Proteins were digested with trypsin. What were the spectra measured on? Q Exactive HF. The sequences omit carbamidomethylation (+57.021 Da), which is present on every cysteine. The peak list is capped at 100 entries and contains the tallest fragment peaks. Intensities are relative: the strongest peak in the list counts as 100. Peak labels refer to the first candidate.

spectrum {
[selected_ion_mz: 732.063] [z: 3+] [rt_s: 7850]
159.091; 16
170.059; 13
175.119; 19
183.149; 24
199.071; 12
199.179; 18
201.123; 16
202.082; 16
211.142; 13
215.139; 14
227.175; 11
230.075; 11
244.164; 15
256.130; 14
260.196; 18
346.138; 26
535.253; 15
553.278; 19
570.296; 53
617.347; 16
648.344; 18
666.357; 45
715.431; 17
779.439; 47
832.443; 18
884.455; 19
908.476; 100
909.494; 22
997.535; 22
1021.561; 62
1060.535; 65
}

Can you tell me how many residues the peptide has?
19 residues long.

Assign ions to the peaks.
260.20 y_2 +LK, 617.35 y_5 +EDL, 832.44 y_7 +SQ, 1060.54 y_9 +NN, 202.08 b_2 +SN, 553.28 b_5 +IHT, 666.36 b_6 +L, 779.44 b_7 +L, 908.48 b_8 +E, 1021.56 b_9 +L, 535.25 b_5-H2O, 648.34 b_6-H2O, 199.18 LL-CO internal, 215.14 TL internal, 227.18 LL internal

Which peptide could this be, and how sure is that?
SNIHTLLELLNNSQEDLLK (0.99)